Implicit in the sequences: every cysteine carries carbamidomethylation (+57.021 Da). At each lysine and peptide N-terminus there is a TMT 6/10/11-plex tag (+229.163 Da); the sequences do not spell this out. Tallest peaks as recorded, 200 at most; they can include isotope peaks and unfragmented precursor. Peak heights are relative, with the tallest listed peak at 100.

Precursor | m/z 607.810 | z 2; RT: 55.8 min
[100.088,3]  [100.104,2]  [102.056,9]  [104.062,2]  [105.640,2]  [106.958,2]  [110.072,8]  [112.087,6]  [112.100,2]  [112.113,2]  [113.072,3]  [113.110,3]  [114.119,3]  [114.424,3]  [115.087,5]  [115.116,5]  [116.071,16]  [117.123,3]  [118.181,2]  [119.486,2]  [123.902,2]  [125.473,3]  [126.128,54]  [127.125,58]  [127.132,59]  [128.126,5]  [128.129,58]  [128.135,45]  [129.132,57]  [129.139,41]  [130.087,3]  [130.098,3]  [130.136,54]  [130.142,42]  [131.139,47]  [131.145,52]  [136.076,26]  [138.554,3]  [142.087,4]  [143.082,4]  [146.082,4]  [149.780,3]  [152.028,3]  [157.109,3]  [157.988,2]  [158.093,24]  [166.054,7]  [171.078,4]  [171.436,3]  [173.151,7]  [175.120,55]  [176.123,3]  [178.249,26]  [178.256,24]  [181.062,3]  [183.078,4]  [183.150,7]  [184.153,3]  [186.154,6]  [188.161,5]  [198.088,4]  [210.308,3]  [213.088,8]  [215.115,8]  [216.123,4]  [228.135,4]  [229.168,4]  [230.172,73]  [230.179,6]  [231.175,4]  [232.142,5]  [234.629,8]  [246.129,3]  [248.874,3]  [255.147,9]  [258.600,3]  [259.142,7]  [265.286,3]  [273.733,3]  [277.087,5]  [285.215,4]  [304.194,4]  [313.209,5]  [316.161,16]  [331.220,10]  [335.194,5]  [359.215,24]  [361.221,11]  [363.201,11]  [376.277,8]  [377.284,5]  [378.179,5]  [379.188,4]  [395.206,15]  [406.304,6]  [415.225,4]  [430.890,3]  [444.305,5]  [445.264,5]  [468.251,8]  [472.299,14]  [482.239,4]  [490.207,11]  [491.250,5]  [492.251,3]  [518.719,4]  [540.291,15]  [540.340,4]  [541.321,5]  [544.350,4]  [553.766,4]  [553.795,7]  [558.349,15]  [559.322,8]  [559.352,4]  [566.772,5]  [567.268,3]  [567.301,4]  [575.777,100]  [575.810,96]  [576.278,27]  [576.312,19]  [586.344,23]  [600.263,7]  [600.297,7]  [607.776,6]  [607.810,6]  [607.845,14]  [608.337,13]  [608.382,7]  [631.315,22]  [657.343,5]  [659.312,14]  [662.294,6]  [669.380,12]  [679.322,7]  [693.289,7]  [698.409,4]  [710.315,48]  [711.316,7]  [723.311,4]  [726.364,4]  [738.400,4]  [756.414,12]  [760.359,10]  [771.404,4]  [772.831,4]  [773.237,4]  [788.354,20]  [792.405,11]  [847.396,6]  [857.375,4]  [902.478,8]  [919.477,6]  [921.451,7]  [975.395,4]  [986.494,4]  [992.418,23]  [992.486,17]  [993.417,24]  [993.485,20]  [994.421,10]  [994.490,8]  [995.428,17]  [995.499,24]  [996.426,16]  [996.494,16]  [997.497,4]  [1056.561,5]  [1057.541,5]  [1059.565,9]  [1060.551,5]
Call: ELNM(ox)SYGR
Match probability: 99%
Mods: oxidation on M4
Chemical formula: C48[13C]4H84N13[15N]O17S
Explained intensity: 51%
Protein: DNA 3'-5' helicase (Dhaf_0673, B8FVV2)
Order not fixed by the main ion series: none
Ion assignments: 575.810 [parent-CH4SO 2+]; 230.172 [tag ion]; 127.132 [reporter]; 128.129 [reporter]; 127.125 [reporter]; 129.132 [reporter]; 175.120 [y1]; 130.136 [reporter]; 126.128 [reporter]; 131.145 [reporter]; 131.139 [reporter]; 128.135 [reporter]; 130.142 [reporter]; 129.139 [reporter]; 136.076 [immonium Y]; 158.093 [y1-NH3]; 359.215 [b1]; 586.344 [b3]; 576.312 [parent-CH4SO 2+ iso1]; 395.206 [y3]; 558.349 [a3]; 472.299 [b2]; 756.414 [b5-CH4SO]; 669.380 [b4-CH4SO]; 792.405 [y7-CH4SO]; 331.220 [a1]; 102.056 [immonium E]; 215.115 [y2-NH3]; 679.322 [y6-CH4SO]; 919.477 [b6-CH4SO]; 112.087 [immonium R-NH3]; 607.810 [parent 2+]; 232.142 [y2]; 444.305 [a2]; 378.179 [y3-NH3]; 128.126 [reporter]; 482.239 [y4]; 559.352 [a3 iso1]; 231.175 [tag ion iso1]; 176.123 [y1 iso1]; 157.109 [y1-H2O]

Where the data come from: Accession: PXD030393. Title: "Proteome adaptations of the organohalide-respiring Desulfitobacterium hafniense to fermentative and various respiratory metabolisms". The sample comes from Desulfitobacterium hafniense DCB-2. Sample details: strain: DCB-2; material: cells; extract: OFF-Gel peptide fraction; fraction: 07. Proteins were digested with trypsin. Instrument used: Orbitrap Fusion Lumos. Fragmentation used: HCD.